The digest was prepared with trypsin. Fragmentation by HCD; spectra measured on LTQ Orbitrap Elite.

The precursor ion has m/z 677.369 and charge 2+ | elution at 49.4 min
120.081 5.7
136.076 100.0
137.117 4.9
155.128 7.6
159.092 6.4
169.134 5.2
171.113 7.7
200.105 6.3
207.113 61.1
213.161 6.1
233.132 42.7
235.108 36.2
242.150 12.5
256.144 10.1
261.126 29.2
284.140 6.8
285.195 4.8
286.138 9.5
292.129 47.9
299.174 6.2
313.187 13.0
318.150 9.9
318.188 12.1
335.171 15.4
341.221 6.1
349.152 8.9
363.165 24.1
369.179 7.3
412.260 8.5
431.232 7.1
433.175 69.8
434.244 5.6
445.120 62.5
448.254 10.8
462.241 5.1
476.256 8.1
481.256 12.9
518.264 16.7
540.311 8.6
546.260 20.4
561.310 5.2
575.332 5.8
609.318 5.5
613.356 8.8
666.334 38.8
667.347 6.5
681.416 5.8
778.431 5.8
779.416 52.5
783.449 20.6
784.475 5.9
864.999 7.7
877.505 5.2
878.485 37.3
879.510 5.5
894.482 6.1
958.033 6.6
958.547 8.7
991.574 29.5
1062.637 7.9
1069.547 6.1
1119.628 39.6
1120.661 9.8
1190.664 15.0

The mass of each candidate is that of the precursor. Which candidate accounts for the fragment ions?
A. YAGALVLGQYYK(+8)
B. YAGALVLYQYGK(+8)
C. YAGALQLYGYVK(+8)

Selected: A, YAGALVLGQYYK(+8). b and y ions that find a matching peak: 14 for A, 11 for B and 9 for C.

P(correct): 99%
Peak identities: {"Y immonium": 136.076, "a2": 207.113, "y6": 779.416, "b3": 292.129, "y10": 1119.628, "y5": 666.334, "y7": 878.485, "b2": 235.108, "y8": 991.574, "b4": 363.165, "a4": 335.171, "y11": 1190.664, "int(AGAL)": 313.187, "y3": 481.256, "int(GAL)": 242.150, "y2": 318.188, "a5": 448.254, "int(GQY)": 349.152, "b5": 476.256, "int(LG)": 171.113, "y1": 155.128, "y7-NH3++": 431.232, "int(AGA)": 200.105, "int(GALV)": 341.221, "int(LV)": 213.161, "y4": 609.318, "y1-H2O": 137.117}